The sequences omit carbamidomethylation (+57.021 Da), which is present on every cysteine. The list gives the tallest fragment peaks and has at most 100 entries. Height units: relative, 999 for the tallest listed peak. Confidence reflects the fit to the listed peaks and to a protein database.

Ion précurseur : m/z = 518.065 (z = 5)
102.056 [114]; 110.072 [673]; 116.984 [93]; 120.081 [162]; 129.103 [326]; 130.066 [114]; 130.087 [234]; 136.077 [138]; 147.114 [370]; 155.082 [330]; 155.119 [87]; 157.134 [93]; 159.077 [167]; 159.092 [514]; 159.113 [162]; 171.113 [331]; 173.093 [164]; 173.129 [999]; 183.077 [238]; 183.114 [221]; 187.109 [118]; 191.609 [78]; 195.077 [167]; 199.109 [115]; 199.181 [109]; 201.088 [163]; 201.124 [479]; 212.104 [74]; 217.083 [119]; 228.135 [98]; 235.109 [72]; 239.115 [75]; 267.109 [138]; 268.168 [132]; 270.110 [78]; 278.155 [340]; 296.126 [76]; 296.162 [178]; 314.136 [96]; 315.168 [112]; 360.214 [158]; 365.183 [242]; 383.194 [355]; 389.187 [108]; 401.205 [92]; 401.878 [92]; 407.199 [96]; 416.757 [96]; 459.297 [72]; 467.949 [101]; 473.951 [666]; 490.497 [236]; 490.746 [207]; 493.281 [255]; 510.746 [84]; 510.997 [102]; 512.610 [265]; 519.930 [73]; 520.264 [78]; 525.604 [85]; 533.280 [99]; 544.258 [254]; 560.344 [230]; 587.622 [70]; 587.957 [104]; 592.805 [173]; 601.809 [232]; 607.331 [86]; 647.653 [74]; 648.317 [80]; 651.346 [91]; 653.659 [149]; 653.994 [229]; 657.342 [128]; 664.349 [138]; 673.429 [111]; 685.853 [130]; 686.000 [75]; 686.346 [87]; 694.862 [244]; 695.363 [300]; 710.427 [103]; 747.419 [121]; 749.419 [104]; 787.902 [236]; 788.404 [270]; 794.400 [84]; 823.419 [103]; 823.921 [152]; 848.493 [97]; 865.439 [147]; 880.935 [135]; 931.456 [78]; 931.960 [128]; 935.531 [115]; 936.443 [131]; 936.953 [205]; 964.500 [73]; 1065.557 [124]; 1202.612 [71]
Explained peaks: y1 +K 147.114, y2 +M 278.155, y3 +E 407.199, y4 +H 544.258, y5 +I 657.342, y6 +H 794.400, y7 +A 865.439, y8 +V 964.500, y9 +T 1065.557, y9++ 533.280, y10 +H 1202.612, y10++ 601.809, y11++ +V 651.346, y12++ +S 694.862, y13++ +W 787.902, y13+++ 525.604, y14++ +A 823.419, y15++ +D 880.935, y15+++ 587.622, y16++ +T 931.456, y17+++ +P 653.659, b2 +EA 201.088, b4 +LS 401.205, y1-H2O 129.103, y1-NH3 130.087, y3-H2O 389.187, y10-H2O++ 592.805, y12-H2O++ 685.853, y12-NH3++ 686.346, b2-H2O 183.077, b3-H2O 296.162, b4-H2O 383.194, a1 102.056, a2 173.093, int PTD-H2O 296.126, int PTD 314.136, int SIN 315.168, imm H 110.072, imm W 159.092, y15+++ isotope 587.957, y17+++ isotope 653.994, y12++ isotope 695.363, y13++ isotope 788.404, y14++ isotope 823.921, y16++ isotope 931.960
Match: EALSINPTDAWSVHTVAHIHEMK - high
Formula: C114H176N32O35S | Backbone bonds with an ion: 19 of 22 | Protein match: Tetratricopeptide repeat protein 38 (TTC38, Q5R3I4) | Organism: Homo sapiens | Order taken from the database: E1-A2, L3-S4, I5-N6

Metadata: The specimen is from Homo sapiens. Experimental condition: method: Q Exactive, LC-MS/MS. Proteolytic enzyme: trypsin. Fragmentation: HCD.